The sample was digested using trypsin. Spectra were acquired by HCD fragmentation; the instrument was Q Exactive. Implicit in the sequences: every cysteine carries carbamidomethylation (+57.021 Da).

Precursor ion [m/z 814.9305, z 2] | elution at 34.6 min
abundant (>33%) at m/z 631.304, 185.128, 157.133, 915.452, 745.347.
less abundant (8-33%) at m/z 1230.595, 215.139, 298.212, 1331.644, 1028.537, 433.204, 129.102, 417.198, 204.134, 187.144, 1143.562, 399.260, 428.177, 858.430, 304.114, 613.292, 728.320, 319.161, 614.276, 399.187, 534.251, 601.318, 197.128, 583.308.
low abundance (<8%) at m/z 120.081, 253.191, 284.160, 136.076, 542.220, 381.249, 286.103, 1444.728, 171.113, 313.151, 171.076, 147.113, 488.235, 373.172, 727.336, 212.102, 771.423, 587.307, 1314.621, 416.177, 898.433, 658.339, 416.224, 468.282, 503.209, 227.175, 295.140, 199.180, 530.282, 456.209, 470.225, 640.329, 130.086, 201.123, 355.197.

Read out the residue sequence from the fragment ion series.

From precursor m/z 814.9305 and charge 2+, the neutral mass comes to 1627.846 Da.

Stepping through the y ions from the C-terminus, beginning from water plus a proton (19.018):
y1 147.113: +128.095 = K
y2 204.134: +57.021 = G
y3 319.161: +115.027 = D
y4 433.204: +114.043 = N
y5 534.251: +101.047 = T
y6 631.304: +97.053 = P
y7 745.347: +114.043 = N
y8 858.430: +113.083 = L/I
y9 915.452: +57.022 = G
y10 1028.537: +113.085 = L/I
y11 1143.562: +115.025 = D
y12 1230.595: +87.033 = S
y13 1331.644: +101.049 = T
y14 1444.728: +113.084 = L/I
Last y ion to MH+: 184.13 = possibly A + L/I (order not shown)

b-ion series, N-terminus onward, starting at 1.007 (a proton):
b2 185.128: +184.121 = possibly A + L/I (order not shown)
b3 298.212: +113.084 = L/I
b4 399.260: +101.048 = T
b6 601.318: +202.058 = possibly A + M, or D + S (order not shown)
b8 771.423: +170.105 = possibly A + V, or G + L/I (order not shown)

These singly charged ions give only part of the sequence: [gap 184.121]LTSDLGLNPTNDGK. Leu and Ile weigh the same, so both are written L.

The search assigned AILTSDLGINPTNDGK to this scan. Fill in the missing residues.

184.121 Da is AI, whose residues add up to 184.121.
Calculated mass 1627.842 Da; observed 1627.846 Da.

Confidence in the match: almost certain
Interpreted peaks: 147.11 y1+, 204.13 y2+, 319.16 y3+, 433.20 y4+, 534.25 y5+, 631.30 y6+, 745.35 y7+, 858.43 y8+, 915.45 y9+, 1028.54 y10+, 1143.56 y11+, 1230.60 y12+, 1331.64 y13+, 1444.73 y14+, 185.13 b2+, 298.21 b3+, 399.26 b4+, 601.32 b6+, 771.42 b8+, 129.10 y1-H2O+, 130.09 y1-NH3+, 416.18 y4-NH3+, 613.29 y6-H2O+, 614.28 y6-NH3+, 727.34 y7-H2O+, 728.32 y7-NH3+, 898.43 y9-NH3+, 1314.62 y13-NH3+, 381.25 b4-H2O+, 468.28 b5-H2O+, 583.31 b6-H2O+, 157.13 a2+, 171.11 LG internal, 187.14 LT-CO internal, 197.13 LT-H2O internal, 199.18 IL-CO internal, 212.10 NP internal, 215.14 LT internal, 227.18 IL internal, 286.10 TSD-H2O internal, 295.14 NPT-H2O internal, 304.11 TSD internal, 313.15 NPT internal, 373.17 SDLG internal, 417.20 LTSD internal, 428.18 PTND internal